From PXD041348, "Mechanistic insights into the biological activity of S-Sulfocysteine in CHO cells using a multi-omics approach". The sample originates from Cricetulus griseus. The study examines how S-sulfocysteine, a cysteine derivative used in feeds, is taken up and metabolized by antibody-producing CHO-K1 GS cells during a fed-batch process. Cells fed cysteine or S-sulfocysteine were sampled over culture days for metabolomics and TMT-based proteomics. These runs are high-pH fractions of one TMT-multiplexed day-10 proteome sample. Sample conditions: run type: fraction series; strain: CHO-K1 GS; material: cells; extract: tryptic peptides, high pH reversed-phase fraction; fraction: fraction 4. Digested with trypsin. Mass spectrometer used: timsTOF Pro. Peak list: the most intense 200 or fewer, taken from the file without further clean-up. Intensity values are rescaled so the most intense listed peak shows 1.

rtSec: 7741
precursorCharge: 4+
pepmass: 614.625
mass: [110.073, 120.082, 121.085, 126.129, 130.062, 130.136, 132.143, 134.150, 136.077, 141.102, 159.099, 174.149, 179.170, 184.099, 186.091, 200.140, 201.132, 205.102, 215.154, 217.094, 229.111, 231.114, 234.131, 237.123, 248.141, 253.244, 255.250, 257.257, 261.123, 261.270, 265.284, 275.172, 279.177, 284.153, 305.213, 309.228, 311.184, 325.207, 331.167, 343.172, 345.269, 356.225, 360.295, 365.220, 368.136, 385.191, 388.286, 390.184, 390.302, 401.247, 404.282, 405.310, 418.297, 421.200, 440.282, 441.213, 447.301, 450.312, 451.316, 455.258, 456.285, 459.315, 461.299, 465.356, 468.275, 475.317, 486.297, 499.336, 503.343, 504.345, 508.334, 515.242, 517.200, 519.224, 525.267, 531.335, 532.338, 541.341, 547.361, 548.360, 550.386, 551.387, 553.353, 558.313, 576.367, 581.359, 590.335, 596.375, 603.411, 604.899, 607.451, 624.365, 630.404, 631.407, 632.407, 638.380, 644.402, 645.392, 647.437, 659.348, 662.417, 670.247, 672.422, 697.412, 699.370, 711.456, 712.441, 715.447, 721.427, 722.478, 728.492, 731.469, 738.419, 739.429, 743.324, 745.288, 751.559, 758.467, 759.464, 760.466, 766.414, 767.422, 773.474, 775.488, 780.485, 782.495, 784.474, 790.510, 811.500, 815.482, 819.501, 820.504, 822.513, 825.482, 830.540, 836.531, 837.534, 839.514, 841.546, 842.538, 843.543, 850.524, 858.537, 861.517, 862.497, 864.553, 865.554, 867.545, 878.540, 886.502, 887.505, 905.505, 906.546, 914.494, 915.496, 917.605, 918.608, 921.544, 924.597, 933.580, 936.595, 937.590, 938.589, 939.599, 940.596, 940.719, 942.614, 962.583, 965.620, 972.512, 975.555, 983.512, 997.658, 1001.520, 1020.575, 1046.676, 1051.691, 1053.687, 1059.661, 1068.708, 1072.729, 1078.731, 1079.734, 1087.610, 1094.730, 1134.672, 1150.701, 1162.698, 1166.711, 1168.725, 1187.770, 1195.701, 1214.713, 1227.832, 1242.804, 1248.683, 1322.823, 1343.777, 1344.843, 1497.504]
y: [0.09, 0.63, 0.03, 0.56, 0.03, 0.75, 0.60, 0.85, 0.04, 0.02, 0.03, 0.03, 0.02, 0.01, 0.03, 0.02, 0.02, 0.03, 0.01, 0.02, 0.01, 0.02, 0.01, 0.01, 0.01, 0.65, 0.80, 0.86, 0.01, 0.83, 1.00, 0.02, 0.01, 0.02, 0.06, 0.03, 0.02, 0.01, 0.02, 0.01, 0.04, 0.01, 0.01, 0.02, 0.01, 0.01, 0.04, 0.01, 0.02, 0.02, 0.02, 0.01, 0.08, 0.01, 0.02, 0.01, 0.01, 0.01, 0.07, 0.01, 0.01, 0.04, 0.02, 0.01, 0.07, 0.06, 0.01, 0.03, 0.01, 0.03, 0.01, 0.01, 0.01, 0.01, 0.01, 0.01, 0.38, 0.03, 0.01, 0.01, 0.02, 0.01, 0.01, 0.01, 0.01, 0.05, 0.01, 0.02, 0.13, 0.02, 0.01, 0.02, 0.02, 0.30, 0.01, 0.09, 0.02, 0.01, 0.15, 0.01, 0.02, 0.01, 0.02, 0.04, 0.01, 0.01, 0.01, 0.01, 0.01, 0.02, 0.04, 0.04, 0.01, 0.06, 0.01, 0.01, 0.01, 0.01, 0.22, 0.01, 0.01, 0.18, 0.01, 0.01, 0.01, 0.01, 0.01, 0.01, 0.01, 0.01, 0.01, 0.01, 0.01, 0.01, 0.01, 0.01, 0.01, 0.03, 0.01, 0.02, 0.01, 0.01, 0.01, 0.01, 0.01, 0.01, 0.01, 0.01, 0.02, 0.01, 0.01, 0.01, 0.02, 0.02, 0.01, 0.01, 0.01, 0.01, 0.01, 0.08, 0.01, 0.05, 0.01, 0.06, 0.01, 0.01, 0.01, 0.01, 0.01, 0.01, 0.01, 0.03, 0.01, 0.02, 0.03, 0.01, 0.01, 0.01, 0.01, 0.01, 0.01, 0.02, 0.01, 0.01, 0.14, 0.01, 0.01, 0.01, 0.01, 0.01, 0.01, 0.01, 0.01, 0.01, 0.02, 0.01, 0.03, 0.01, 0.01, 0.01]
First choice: (tmtpro)-LGGVQFNIDLPNK(tmtpro)K(tmtpro)
Estimated confidence: 99%
Competing matches: none
Modifications: a TMTpro tag on the N-terminus, a TMTpro tag on K13 and a TMTpro tag on K14 | Calculated mass: 2454.4780 Da | Bonds covered: 11 of 13 | Organism: Cricetulus griseus
Ion assignments: 451.316 is y1, 997.658 is y3, 499.336 is y3^2+, 1322.823 is y6, 775.488 is y8^2+, 962.583 is y11^2+, 418.297 is b1, 475.317 is b2, 532.338 is b3, 631.407 is b4, 759.464 is b5, 1020.575 is b7, 1248.683 is b9, 390.302 is a1, 504.345 is a3, 603.411 is a4, 731.469 is a5, 644.402 is internal PNK(tmtpro), 120.082 is imm. F, 305.213 is tag ion, 126.129 is tag reporter, 130.136 is tag reporter, 132.143 is tag reporter, 134.150 is tag reporter, 121.085 is imm. F M+1, 632.407 is b4 M+1, 760.466 is b5 M+1